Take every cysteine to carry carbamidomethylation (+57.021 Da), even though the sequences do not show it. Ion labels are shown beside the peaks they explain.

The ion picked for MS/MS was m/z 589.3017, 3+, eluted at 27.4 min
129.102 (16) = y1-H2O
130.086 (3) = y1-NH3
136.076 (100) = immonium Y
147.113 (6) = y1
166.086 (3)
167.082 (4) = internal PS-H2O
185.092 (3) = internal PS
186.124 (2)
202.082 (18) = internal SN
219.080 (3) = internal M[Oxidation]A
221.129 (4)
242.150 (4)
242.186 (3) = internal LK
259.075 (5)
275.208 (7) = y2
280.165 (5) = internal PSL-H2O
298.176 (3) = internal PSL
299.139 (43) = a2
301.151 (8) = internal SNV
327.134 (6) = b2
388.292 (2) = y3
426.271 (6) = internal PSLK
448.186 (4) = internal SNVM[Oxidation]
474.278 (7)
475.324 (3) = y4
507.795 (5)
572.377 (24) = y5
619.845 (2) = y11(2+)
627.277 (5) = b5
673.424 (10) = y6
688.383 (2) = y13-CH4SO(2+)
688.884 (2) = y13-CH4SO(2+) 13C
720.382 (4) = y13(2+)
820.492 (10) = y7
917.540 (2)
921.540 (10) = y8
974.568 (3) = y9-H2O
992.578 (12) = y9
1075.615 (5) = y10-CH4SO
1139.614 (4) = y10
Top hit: YYSNVM[Oxidation]ATFTPSLKK (99%)
Chemical formula: C81H124N18O24S; Theoretical neutral mass: 1764.8757 Da; Matched intensity: 91%; Precursor neutral mass: 1764.883 Da

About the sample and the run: Sample conditions: organism: SEM1b microbial consortium (Ruminiclostridium thermocellum, Coprothermobacter proteolyticus, Methanothermobacter thermautotrophicus and others); material: cells from culture; medium: spruce cellulose medium; time: 23 h. Proteins were digested with trypsin. Instrument = Q Exactive; fragmentation = HCD.